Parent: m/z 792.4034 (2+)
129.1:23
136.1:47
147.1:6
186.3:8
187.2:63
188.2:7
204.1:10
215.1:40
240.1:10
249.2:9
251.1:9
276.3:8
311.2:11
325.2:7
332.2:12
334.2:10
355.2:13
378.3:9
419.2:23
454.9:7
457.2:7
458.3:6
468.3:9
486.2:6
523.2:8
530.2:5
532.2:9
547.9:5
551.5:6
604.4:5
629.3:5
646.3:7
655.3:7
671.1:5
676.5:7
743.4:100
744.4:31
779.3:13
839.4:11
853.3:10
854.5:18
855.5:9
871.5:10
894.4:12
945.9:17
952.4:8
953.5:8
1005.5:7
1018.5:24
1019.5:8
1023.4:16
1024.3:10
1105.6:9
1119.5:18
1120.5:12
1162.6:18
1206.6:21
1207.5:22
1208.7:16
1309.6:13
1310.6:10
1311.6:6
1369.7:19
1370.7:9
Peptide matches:
#1 TLYSTFQPNISQGK (very strong, 99%)
Molecular formula: C71H110N18O23; Monoisotopic mass: 1582.7991 Da; Mass error: -4.3 ppm; Matched intensity: 59%; Bonds covered: 12 of 13; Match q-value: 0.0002; Neutral mass: 1582.792 Da
Fragment ions: 147.1: y1; 204.1: y2; 332.2: y3; 419.2: y4; 532.2: y5; 646.3: y6; 743.4: y7; 871.5: y8; 1018.5: y9; 1119.5: y10; 1206.6: y11; 1369.7: y12; 215.1: b2; 378.3: b3; 129.1: y1-H2O; 629.3: y6-NH3; 854.5: y8-NH3; 676.5: y12-H2O^2+; 187.2: a2; 136.1: imm Y; 744.4: y7 iso1; 855.5: y8-NH3 iso1; 1019.5: y9 iso1; 1120.5: y10 iso1; 1370.7: y12 iso1

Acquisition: Biological source: Xenopus laevis. Sample conditions: material: egg extract; extract: biotinylated H3.3 N-terminal tail peptide pull-down, streptavidin beads. The protease used was trypsin. Instrument = Orbitrap Fusion; fragmentation = HCD. Low-resolution MS/MS; allow 0.5 m/z on fragment masses.